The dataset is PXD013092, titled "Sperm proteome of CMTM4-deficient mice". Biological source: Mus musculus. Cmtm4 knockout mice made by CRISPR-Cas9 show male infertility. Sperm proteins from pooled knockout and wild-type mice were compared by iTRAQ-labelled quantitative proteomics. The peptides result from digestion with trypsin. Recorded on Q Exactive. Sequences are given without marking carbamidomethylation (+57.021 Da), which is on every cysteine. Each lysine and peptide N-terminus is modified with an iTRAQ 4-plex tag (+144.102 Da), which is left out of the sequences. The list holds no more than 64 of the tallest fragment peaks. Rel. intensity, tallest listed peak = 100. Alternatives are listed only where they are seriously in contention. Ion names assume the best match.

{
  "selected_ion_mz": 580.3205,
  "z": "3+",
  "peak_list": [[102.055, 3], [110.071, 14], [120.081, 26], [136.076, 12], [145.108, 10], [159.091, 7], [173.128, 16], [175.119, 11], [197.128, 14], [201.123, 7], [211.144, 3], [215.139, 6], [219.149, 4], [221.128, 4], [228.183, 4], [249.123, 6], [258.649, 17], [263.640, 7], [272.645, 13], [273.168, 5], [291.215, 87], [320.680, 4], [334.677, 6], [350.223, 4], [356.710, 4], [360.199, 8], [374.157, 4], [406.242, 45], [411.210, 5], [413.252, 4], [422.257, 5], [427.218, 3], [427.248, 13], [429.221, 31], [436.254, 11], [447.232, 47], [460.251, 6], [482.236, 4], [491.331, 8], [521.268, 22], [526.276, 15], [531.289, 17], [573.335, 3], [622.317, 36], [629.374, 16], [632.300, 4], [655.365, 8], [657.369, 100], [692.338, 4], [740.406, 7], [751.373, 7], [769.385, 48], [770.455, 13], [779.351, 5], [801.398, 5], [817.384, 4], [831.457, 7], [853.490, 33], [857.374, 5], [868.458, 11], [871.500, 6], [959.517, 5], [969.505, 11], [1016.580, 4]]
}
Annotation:
291.215	y1 +K
406.242	y2 +D
521.268	y3 +D
622.317	y4 +T
769.385	y5 +F
868.458	y6 +V
969.505	y7 +T
273.168	b2 +GA
360.199	b3 +S
447.232	b4 +S
657.369	b6 +PL
770.455	b7 +I
871.500	b8 +T
751.373	y5-H2O
429.221	b4-H2O
526.276	b5-H2O
853.490	b8-H2O
629.374	a6
173.128	int(TV-CO)
197.128	int(IT-H2O)
201.123	int(TV)
211.144	int(PL)
215.139	int(IT)
221.128	int(FT-CO)
249.123	int(FT)
120.081	F immonium
145.108	tag ion
Candidates:
#1 GASSPLITVFTDDK 99%
Mods: only the fixed ones; Elemental formula: C72[13C]6H127N17[15N]2O25; Theoretical neutral mass: 1737.9393 Da; Explained intensity: 71%; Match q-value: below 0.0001; Taxon: Mus musculus; Precursor neutral mass: 1737.940 Da; Order not fixed by the main ion series: G1-A2, P5-L6